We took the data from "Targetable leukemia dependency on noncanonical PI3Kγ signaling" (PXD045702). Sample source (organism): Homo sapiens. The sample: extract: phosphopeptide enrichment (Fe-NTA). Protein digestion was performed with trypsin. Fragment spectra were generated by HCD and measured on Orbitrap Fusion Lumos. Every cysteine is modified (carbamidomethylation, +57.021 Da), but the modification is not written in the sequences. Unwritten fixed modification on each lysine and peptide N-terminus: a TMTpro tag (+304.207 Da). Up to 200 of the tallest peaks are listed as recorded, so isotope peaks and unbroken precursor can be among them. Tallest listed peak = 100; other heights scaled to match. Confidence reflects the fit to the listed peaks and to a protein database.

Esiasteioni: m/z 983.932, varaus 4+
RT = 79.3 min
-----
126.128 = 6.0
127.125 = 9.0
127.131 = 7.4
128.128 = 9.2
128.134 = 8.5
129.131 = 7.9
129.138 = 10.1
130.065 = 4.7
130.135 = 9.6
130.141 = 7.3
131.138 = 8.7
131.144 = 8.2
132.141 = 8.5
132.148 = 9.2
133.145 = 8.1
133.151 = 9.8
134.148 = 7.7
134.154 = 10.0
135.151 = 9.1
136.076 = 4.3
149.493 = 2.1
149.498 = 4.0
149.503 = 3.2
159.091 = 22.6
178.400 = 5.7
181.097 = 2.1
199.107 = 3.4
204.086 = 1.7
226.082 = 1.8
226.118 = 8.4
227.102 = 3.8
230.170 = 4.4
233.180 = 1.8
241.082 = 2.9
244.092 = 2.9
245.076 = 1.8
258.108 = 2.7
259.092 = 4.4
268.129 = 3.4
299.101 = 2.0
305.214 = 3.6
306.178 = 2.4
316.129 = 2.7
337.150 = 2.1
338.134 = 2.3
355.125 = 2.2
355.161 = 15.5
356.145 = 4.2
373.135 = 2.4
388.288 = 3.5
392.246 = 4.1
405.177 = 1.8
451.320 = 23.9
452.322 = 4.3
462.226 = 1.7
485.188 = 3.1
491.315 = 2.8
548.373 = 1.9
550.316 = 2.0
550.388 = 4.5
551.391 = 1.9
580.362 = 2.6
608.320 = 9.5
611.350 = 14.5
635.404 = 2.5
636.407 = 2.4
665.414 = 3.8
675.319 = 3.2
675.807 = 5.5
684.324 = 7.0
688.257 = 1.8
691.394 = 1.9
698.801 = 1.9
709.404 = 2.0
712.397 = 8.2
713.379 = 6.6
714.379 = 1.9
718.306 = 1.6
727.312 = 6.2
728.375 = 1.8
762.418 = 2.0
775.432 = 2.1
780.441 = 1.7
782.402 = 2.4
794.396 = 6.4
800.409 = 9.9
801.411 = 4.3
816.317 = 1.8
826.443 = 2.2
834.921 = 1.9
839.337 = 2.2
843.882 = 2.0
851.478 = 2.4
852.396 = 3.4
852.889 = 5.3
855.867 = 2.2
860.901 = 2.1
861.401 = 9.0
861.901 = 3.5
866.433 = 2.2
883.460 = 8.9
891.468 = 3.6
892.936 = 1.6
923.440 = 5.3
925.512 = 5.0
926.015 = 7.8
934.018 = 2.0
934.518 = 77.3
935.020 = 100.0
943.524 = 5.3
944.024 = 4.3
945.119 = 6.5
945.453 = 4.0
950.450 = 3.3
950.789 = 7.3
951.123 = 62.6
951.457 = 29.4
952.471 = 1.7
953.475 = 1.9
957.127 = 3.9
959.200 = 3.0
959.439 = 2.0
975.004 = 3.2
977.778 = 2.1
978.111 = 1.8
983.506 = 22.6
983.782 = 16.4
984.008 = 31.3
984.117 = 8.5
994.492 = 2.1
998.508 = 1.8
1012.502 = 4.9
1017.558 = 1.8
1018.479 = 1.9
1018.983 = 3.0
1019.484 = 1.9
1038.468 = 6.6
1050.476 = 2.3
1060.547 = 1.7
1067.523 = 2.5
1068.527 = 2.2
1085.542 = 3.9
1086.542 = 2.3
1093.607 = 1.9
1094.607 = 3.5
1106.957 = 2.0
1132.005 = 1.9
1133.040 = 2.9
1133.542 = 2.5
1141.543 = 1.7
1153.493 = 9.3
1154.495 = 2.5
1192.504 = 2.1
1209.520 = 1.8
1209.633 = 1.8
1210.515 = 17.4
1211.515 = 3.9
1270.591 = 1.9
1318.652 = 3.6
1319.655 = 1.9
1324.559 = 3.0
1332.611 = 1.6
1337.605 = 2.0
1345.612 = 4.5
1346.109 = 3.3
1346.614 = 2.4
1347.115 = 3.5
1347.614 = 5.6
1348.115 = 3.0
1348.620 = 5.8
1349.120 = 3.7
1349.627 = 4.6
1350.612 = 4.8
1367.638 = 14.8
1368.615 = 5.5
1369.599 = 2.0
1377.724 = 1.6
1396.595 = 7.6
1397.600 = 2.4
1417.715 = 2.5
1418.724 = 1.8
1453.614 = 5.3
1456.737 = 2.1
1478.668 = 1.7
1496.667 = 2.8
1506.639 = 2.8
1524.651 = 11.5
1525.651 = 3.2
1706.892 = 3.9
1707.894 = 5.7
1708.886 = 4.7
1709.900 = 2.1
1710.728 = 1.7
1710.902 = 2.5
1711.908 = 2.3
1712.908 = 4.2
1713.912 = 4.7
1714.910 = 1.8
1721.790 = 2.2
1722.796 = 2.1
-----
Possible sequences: {"STDWEDDGWGAWEENEPQEPEEEGNTCK": "99%"}
Modified residues: only the fixed ones | Share of listed intensity explained: 39% | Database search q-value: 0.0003 | Protein's organism: Homo sapiens | Precursor neutral mass: 3931.699 Da | Stretches of unproven order: T2-D3, E13-E16, P17-E19
Fragment annotation: 126.128 is reporter, 127.125 is reporter, 127.131 is reporter, 128.128 is reporter, 128.134 is reporter, 129.131 is reporter, 129.138 is reporter, 130.135 is reporter, 130.141 is reporter, 131.138 is reporter, 131.144 is reporter, 132.141 is reporter, 132.148 is reporter, 133.145 is reporter, 133.151 is reporter, 134.148 is reporter, 134.154 is reporter, 135.151 is reporter, 159.091 is W immonium, 305.214 is tag ion, 306.178 is y2++, 337.150 is int EPQ-H2O, 338.134 is int EPE-H2O, 355.125 is int EEN-H2O, 355.161 is int EPQ, 356.145 is int EPE, 373.135 is int EEN, 392.246 is b1, 451.320 is y1, 452.322 is y1 isotope, 485.188 is int EPEE, 608.320 is b3, 611.350 is y2, 675.319 is y9-H2O++, 675.807 is y9-NH3++, 684.324 is y9++, 712.397 is y3, 794.396 is b4, 826.443 is y4, 852.396 is y12-H2O++, 852.889 is y12-NH3++, 861.401 is y12++, 861.901 is y12++ isotope, 866.433 is y5-NH3, 883.460 is y5, 923.440 is b5, 994.492 is y6-H2O, 1012.502 is y6, 1038.468 is b6, 1141.543 is y7, 1153.493 is b7, 1154.495 is b7 isotope, 1192.504 is b8-H2O, 1210.515 is b8, 1211.515 is b8 isotope, 1270.591 is y8, 1350.612 is y9-NH3, 1367.638 is y9, 1396.595 is b9, 1397.600 is b9 isotope, 1453.614 is b10, 1478.668 is y10-H2O, 1496.667 is a11, 1506.639 is b11-H2O, 1524.651 is b11, 1525.651 is b11 isotope, 1710.728 is b12, 1721.790 is y12, 1722.796 is y12 isotope